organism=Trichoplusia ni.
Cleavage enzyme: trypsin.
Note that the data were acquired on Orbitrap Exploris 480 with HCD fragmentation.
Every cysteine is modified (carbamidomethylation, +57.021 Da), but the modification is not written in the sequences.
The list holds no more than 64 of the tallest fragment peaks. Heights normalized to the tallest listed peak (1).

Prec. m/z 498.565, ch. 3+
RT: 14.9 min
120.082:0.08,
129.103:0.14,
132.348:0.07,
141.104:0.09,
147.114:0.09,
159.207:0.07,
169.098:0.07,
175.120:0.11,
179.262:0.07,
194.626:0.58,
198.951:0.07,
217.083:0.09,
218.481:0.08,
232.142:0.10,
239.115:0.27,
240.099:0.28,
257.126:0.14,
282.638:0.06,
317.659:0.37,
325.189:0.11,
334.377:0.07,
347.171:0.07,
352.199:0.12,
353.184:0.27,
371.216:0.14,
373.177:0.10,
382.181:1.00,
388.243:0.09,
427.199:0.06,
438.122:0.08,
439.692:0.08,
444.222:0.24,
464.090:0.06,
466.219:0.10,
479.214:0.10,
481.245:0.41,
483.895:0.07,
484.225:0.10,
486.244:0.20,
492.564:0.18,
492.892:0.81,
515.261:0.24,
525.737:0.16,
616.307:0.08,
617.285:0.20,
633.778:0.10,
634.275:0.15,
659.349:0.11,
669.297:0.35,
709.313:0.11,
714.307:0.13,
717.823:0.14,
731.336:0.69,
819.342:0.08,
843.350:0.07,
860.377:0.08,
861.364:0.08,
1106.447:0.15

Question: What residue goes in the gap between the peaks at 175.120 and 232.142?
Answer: Here the gap is 57.022, a match for glycine (G) with its residue mass of 57.021.

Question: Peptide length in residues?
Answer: Length: 13 residues.

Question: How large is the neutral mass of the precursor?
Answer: That works out to 1492.673 Da: (m/z − 1.00728) × 3.

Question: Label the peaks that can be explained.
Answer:
175.120,y1
194.626,y3^2+
217.083,int SE
232.142,y2
317.659,y5^2+
371.216,y3-17
373.177,y6-18^2+
382.181,y6^2+
388.243,y3
427.199,b4-17
439.692,y7^2+
444.222,b4
486.244,y4-17
492.564,precursor-18^3+
492.892,precursor-17^3+
515.261,b5
525.737,y9^2+
616.307,b6
617.285,y5-17
633.778,y11^2+
669.297,y12^2+
714.307,b7-17
731.336,b7
843.350,b8-17
860.377,b8
861.364,y7-17
1106.447,b10

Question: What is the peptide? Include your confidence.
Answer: {"RASEATDEMDRGR": "99%"}

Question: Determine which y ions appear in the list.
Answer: y1, y2, y3, y5, y6, y7, y9, y11 and y12.